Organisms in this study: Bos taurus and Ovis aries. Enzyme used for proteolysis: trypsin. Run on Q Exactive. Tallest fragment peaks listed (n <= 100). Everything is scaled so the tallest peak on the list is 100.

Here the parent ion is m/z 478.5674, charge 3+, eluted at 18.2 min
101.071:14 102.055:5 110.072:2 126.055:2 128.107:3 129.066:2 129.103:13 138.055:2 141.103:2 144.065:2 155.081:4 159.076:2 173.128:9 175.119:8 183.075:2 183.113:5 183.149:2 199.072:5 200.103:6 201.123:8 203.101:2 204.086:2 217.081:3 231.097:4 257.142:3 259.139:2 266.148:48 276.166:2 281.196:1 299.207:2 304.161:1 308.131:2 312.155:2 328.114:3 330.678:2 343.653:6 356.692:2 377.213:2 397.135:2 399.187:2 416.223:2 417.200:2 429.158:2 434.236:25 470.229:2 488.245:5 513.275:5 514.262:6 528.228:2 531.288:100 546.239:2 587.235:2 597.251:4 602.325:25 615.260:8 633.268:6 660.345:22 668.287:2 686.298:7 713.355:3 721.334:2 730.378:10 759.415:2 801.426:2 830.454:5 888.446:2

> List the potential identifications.
VTESESAQAPGTTR (confidence 0.99)

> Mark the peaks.
101.071 [immonium Q], 102.055 [immonium E], 155.081 [internal-PG], 159.076 [internal-SA], 173.128 [a2], 175.119 [y1], 183.113 [b2-H2O], 199.072 [internal-ES-H2O], 200.103 [internal-AQ], 201.123 [b2], 203.101 [internal-TT], 217.081 [internal-ES], 231.097 [internal-TE], 257.142 [y5-H2O(2+)], 259.139 [y2-NH3], 266.148 [y5(2+)], 276.166 [y2], 312.155 [b3-H2O], 356.692 [y7-H2O(2+)], 377.213 [y3], 399.187 [b4-H2O], 416.223 [y4-H2O], 417.200 [b4], 434.236 [y4], 513.275 [y5-H2O], 514.262 [y5-NH3], 528.228 [b5-H2O], 531.288 [y5], 546.239 [b5], 602.325 [y6], 615.260 [b6-H2O], 633.268 [b6], 686.298 [b7-H2O], 713.355 [y7-NH3], 730.378 [y7], 801.426 [y8], 888.446 [y9]